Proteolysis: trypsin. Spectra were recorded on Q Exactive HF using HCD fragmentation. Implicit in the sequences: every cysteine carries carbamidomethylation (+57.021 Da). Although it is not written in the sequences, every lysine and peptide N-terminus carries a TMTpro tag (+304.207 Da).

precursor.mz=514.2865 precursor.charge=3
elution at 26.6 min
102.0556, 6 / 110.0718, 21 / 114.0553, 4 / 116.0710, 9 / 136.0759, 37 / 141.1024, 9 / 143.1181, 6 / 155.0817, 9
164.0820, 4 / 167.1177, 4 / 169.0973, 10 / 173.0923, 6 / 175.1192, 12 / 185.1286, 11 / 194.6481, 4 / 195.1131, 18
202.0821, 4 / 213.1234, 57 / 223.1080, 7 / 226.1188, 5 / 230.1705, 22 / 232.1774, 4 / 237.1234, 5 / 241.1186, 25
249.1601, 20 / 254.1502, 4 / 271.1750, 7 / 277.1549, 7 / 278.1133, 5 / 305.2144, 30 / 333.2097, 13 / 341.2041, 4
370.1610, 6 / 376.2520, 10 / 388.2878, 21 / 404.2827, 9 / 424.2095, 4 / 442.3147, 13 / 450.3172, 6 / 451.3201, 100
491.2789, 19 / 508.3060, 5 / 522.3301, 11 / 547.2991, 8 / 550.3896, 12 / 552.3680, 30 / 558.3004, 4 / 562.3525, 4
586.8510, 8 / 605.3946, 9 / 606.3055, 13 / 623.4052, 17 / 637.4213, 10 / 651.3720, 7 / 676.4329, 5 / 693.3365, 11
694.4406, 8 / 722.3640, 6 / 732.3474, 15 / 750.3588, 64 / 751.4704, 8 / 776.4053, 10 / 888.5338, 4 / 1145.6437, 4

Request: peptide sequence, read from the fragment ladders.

The neutral mass calculated from the precursor m/z 514.2865 and charge 3+ is 1539.838 Da.

y ions: C-terminus first, starting mass water plus a proton (19.018):
y1 451.3201: +432.3023 = K(+304.21)
y2 552.3680: +101.0479 = T
y3 623.4052: +71.0372 = A
y4 694.4406: +71.0354 = A
Delta (MH+ - last y): 846.40 = residues not identified by this step

b series, read from the N-terminus, starting from a proton (1.007):
b1 376.2520: +375.2447 = A with the terminal +304.21
b2 491.2789: +115.0269 = D
b3 606.3055: +115.0266 = maybe D
b4 693.3365: +87.0310 = S
b5 750.3588: +57.0223 = G

Between the cleavages of b 750.3588 and y 694.4406, by the precursor mass: 97.05 = P

Result: AD[gap 115.0266]SGPAATK, incomplete where a mass is shown.

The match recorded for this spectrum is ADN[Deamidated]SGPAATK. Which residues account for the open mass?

Gap 115.0266 -> N[Deamidated] (115.027)
Calculated mass 1539.839 Da; observed 1539.838 Da.

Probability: 99%
Identified fragments: {"internal-GPA": 226.1188, "tag ion": 305.2144, "b1": 376.2520, "y1": 451.3201, "b2": 491.2789, "y2": 552.3680, "y3-H2O": 605.3946, "b3": 606.3055, "y3": 623.4052, "y4-H2O": 676.4329, "b4": 693.3365, "y4": 694.4406, "a5": 722.3640, "b5-H2O": 732.3474, "b5": 750.3588}